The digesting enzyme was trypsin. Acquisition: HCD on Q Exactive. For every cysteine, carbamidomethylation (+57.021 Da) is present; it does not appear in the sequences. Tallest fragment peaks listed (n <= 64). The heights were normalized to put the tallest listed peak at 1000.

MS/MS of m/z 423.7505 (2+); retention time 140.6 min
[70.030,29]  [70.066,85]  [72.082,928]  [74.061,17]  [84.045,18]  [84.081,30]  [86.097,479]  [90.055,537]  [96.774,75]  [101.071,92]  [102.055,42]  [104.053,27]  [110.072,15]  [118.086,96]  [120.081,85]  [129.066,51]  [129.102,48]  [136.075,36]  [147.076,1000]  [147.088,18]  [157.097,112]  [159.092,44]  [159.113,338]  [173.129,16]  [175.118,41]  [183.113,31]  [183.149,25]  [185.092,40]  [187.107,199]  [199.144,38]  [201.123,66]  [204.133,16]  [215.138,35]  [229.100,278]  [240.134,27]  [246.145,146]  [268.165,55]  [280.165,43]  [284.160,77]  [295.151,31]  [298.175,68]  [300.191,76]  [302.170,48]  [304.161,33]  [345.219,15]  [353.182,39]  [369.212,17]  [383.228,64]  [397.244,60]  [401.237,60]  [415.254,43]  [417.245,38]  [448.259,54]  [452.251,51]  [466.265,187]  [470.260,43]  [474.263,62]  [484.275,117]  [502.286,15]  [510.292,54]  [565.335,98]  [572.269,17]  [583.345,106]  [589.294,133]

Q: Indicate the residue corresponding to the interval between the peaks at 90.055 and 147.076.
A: Taking the difference yields 57.021, in agreement with glycine (G), residue mass 57.021.

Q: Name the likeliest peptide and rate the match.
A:
- SVITTVVGA (very high, 99%)

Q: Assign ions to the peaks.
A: 147.076 (y2) | 72.082 (imm. V) | 90.055 (y1) | 86.097 (imm. L/I) | 159.113 (a2) | 187.107 (b2) | 246.145 (y3) | 484.275 (b5-H2O) | 157.097 (internal-VG) | 583.345 (b6-H2O) | 284.160 (internal-TTV-H2O) | 300.191 (b3) | 201.123 (internal-TV) | 383.228 (b4-H2O) | 401.237 (b4) | 129.066 (y2-H2O) | 302.170 (internal-TTV) | 129.102 (internal-VG-CO) | 415.254 (internal-VITT) | 199.144 (internal-VV) | 215.138 (internal-IT) | 183.113 (internal-TV-H2O) | 74.061 (imm. T) | 173.129 (internal-TV-CO) | 502.286 (b5)

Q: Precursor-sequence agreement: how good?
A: Calculation gives m/z 423.7502, hence an error of +0.7 ppm.

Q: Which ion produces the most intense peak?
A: Peak at m/z 147.076, assigned y2: the last 2 residues (GA), charge 1+.